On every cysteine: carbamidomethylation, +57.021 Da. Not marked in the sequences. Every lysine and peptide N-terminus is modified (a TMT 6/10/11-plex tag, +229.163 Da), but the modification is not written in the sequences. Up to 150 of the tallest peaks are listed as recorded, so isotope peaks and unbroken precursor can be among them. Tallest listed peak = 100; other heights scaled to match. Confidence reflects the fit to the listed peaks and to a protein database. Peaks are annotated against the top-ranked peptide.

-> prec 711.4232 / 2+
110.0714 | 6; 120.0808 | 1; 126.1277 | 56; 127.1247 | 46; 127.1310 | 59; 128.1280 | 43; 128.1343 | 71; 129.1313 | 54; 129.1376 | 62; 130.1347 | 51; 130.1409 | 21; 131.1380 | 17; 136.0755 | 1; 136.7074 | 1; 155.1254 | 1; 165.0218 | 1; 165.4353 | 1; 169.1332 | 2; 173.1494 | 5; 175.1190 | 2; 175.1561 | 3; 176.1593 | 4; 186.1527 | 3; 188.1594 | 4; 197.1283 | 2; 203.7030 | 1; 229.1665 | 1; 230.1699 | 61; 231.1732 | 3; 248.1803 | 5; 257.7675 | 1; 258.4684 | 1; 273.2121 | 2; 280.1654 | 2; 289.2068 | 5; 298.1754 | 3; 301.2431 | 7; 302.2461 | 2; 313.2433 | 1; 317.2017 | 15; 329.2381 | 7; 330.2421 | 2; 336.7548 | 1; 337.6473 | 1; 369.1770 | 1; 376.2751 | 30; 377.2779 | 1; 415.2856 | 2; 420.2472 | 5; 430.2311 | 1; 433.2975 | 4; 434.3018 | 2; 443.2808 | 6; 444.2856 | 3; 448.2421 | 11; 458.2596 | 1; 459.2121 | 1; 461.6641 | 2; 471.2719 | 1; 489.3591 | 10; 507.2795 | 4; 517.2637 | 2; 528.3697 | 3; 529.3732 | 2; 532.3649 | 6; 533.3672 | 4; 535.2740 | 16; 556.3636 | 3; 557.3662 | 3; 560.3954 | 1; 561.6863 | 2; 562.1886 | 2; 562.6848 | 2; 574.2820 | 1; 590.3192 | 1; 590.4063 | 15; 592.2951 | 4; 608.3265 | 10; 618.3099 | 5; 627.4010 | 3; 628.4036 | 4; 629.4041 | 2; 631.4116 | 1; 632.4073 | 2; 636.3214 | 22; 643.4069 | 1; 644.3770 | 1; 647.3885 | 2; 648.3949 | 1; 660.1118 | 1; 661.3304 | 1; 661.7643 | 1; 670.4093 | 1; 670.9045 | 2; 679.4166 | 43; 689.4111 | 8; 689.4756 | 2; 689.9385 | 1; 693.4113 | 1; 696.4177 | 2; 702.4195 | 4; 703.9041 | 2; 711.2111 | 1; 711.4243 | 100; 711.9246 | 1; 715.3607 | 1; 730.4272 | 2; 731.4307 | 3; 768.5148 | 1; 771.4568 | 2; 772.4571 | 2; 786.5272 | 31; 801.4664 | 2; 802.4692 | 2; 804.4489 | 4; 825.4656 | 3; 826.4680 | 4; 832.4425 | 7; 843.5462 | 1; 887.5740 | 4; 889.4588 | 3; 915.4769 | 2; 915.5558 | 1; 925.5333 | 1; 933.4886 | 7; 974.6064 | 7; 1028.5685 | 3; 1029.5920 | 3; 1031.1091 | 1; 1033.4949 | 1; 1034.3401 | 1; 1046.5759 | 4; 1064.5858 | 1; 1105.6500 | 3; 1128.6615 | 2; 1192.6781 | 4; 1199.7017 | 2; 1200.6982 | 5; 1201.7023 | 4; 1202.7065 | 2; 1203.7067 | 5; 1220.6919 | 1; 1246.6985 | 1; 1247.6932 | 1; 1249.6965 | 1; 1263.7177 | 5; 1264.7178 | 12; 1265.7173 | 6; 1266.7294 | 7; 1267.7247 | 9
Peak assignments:
711.4243: precursor^2
128.1343: reporter ion
129.1376: reporter ion
230.1699: intact tag
127.1310: reporter ion
126.1277: reporter ion
129.1313: reporter ion
130.1347: reporter ion
127.1247: reporter ion
128.1280: reporter ion
786.5272: y5
376.2751: y1
636.3214: b4
130.1409: reporter ion
131.1380: reporter ion
535.2740: b3
317.2017: b1
590.4063: y3
448.2421: b2
489.3591: y2
608.3265: a4
832.4425: b6
933.4886: b7
974.6064: y7
618.3099: b4-H2O
420.2472: a2
289.2068: a1
887.5740: y6
702.4195: precursor-H2O^2
1046.5759: b8
507.2795: a3
804.4489: a6
231.1732: intact tag 13C
1028.5685: b8-H2O
1105.6500: y8
298.1754: internal TPV
915.4769: b7-H2O
689.4756: y4
280.1654: internal TPV-H2O
517.2637: b3-H2O
430.2311: b2-H2O
768.5148: y5-H2O
711.9246: precursor^2 13C
377.2779: y1 13C
715.3607: b5-H2O
Peptide matches:
* SMSTPVTLK [99%]
Elemental formula: C57[13C]8H114N12[15N]2O18S
Monoisotopic mass: 1420.8365 Da
Mass error: -3.3 ppm
Explained intensity: 74%
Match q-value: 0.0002

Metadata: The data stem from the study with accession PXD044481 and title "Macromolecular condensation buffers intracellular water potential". Organism of origin: Mus musculus. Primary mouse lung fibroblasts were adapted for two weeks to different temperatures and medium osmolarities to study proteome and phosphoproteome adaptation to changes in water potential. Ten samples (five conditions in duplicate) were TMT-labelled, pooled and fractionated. Experimental condition: material: primary lung fibroblasts; tmt channels: control, hypoosmotic, hyperosmotic, low temperature, high temperature (duplicates) mixed in one run. The protease here was trypsin. The instrument was Q Exactive, and the fragmentation method was HCD.